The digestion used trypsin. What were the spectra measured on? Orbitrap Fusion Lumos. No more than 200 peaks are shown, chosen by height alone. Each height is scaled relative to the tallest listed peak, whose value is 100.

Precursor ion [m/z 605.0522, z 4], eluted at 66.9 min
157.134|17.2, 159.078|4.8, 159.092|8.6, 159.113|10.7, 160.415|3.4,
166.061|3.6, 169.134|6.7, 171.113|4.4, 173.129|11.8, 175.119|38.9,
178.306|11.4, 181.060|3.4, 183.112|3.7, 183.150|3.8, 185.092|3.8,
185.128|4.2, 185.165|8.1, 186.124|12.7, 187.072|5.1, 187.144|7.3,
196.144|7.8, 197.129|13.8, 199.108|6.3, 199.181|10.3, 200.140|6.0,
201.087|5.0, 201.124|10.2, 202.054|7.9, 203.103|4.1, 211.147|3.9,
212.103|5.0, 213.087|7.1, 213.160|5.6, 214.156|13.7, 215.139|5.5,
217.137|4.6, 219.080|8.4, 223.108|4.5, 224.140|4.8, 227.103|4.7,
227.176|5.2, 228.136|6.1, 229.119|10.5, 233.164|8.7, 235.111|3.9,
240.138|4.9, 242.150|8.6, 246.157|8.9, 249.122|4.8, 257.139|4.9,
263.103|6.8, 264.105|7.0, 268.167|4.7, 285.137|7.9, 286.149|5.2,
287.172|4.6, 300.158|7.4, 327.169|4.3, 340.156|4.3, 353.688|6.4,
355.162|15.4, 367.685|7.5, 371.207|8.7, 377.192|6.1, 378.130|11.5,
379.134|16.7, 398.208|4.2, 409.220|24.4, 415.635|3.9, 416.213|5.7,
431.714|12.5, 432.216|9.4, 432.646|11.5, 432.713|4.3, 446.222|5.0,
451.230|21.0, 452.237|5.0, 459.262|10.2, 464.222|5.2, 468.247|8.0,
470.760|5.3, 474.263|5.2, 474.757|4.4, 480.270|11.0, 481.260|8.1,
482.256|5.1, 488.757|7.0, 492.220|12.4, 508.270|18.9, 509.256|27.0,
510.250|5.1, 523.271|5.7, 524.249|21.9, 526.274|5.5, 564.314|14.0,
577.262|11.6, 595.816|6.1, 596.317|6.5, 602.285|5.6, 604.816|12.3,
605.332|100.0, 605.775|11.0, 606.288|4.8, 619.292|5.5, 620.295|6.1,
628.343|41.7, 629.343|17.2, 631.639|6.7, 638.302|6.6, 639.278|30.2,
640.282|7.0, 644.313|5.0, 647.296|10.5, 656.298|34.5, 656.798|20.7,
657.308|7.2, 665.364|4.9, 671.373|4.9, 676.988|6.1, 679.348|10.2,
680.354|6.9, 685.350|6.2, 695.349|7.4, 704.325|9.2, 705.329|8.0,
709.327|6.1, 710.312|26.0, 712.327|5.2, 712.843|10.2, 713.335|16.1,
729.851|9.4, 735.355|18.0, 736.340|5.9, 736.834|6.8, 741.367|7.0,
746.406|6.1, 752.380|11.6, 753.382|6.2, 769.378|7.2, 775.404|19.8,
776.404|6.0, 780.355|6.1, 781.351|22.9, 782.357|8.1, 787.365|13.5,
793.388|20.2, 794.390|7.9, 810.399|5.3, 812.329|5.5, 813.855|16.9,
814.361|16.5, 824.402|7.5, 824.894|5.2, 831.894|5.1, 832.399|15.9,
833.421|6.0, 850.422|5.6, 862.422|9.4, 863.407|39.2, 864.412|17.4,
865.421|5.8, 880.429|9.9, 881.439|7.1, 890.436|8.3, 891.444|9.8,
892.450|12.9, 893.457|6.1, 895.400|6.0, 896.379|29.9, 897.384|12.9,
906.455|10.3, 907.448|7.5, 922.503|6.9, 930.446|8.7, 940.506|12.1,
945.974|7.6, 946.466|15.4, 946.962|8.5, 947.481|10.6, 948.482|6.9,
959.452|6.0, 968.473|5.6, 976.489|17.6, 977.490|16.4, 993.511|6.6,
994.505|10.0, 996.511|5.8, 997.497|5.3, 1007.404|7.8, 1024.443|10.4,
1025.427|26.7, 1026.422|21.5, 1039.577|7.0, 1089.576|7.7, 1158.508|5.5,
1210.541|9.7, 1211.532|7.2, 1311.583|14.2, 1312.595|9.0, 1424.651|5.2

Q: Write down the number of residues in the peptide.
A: 21 residues long.

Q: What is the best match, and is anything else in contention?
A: {"QLFHPEQLITGKEDAAN[Deamidated]N[Deamidated]YAR": "99%"}

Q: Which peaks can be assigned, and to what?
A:
| m/z | ion |
|---|---|
| 159.078 | internal TG |
| 175.119 | y1 |
| 186.124 | internal GK |
| 187.072 | internal DA |
| 187.144 | internal IT-CO |
| 197.129 | internal IT-H2O |
| 199.108 | internal PE-CO |
| 199.181 | internal LI-CO |
| 214.156 | a2 |
| 215.139 | internal IT |
| 224.140 | b2-H2O |
| 227.103 | internal PE |
| 227.176 | internal LI |
| 242.150 | b2 |
| 246.157 | y2 |
| 257.139 | internal FH-CO |
| 285.137 | internal FH |
| 287.172 | internal TGK |
| 355.162 | internal PEQ |
| 367.685 | b6-H2O²⁺ |
| 371.207 | b3-H2O |
| 409.220 | y3 |
| 416.213 | internal TGKE |
| 431.714 | b7-H2O²⁺ |
| 432.216 | b7-H2O²⁺ 13C |
| 468.247 | internal PEQL |
| 488.757 | b8-NH3²⁺ |
| 492.220 | internal HPEQ |
| 508.270 | b4-H2O |
| 509.256 | b4-NH3 |
| 524.249 | y4 |
| 526.274 | b4 |
| 577.262 | y10²⁺ |
| 595.816 | b10-NH3²⁺ |
| 596.317 | b10-NH3²⁺ 13C |
| 639.278 | y5 |
| 640.282 | y5 13C |
| 647.296 | y12-H2O²⁺ |
| 656.298 | y12²⁺ |
| 656.798 | y12²⁺ 13C |
| 676.988 | y18³⁺ |
| 704.325 | y13-NH3²⁺ |
| 710.312 | y6 |
| 712.843 | y13²⁺ |
| 735.355 | b6-NH3 |
| 752.380 | b6 |
| 753.382 | b6 13C |
| 769.378 | y14²⁺ |
| 781.351 | y7 |
| 782.357 | y7 13C |
| 810.399 | b14-NH3²⁺ |
| 824.402 | y15-H2O²⁺ |
| 833.421 | y15²⁺ |
| 862.422 | b7-H2O |
| 863.407 | b7-NH3 |
| 864.412 | b7-NH3 13C |
| 865.421 | b7-NH3 13C2 |
| 880.429 | b7 |
| 881.439 | b7 13C |
| 896.379 | y8 |
| 897.384 | y8 13C |
| 946.466 | y17²⁺ |
| 946.962 | y17²⁺ 13C |
| 947.481 | b17²⁺ |
| 976.489 | b8-NH3 |
| 977.490 | b8-NH3 13C |
| 993.511 | b8 |
| 1007.404 | y9-H2O |
| 1025.427 | y9 |
| 1026.422 | y9 13C |
| 1089.576 | b9-NH3 |
| 1210.541 | y11 |
| 1311.583 | y12 |
| 1312.595 | y12 13C |
| 1424.651 | y13 |

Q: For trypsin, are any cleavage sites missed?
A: The sequence shows 1: after K12.

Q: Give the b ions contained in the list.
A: b2, b4, b6, b7, b8 and b17.

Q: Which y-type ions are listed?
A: y1, y2, y3, y4, y5, y6, y7, y8, y9, y10, y11, y12, y13, y14, y15, y17 and y18.

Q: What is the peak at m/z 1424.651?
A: The signal at m/z 1424.651 corresponds to y13, namely the last 13 residues (ITGKEDAANNYAR), charge 1+.